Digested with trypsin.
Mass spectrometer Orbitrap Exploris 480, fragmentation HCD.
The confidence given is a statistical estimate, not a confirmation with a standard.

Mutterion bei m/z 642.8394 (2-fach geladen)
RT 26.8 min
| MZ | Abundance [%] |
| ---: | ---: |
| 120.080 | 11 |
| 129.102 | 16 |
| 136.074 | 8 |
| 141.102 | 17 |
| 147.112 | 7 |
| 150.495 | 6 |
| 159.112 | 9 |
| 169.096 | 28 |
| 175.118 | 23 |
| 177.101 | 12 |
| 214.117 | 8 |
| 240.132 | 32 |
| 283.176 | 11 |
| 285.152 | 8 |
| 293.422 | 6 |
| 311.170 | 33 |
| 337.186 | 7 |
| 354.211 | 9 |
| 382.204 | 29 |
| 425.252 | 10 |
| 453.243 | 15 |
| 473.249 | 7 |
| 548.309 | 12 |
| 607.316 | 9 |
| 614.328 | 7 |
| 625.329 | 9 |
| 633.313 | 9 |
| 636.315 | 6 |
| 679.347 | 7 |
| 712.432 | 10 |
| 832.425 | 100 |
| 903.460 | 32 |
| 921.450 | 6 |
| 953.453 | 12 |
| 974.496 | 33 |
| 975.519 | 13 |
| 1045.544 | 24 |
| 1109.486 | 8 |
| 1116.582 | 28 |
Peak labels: {"F immonium": 120.080, "a2": 141.102, "b2": 169.096, "y1": 175.118, "internal AAA": 214.117, "b3": 240.132, "a4": 283.176, "internal AAAA": 285.152, "b4": 311.170, "a5": 354.211, "b5": 382.204, "b6": 453.243, "y13 2+": 607.316, "y6": 636.315, "y8": 832.425, "y9": 903.460, "y10": 974.496, "y11": 1045.544, "y12": 1116.582}
Potential peptides:
  APAAAAPVFAAGDR	0.99
PTMs: none
Formula: C57H89N17O17
Matched intensity: 72%
Backbone bonds with an ion: 8 of 13
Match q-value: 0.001
Measured neutral mass: 1283.664 Da
Termini: one end was not made by the enzyme
Order not shown by the fragments: P7-V8, F9-D13